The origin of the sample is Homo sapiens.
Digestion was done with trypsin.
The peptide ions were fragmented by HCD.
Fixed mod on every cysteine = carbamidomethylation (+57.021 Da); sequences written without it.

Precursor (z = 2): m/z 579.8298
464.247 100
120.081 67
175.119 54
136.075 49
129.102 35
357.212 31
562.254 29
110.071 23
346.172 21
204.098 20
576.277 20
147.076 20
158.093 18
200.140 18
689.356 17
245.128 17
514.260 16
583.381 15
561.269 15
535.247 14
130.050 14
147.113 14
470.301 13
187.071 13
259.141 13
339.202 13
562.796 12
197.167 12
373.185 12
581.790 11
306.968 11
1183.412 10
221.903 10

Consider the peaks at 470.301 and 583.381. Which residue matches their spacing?
A residue mass of 113.084, that of leucine or isoleucine (L/I), matches the observed gap of 113.080.

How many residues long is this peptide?
10 residues long.

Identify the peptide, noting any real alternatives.
#1 KDILLPFQGQ (prob. 99%)

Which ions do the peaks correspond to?
120.081 imm. F
357.212 b3
204.098 y2
576.277 y5
147.076 y1
689.356 y6
583.381 b5
130.050 y1-NH3
470.301 b4
187.071 y2-NH3
339.202 b3-H2O
373.185 int PFQ

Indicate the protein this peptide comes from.
Carboxypeptidase M (CPM, P14384), residues 390 to 399.

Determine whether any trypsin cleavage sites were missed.
1, after K1.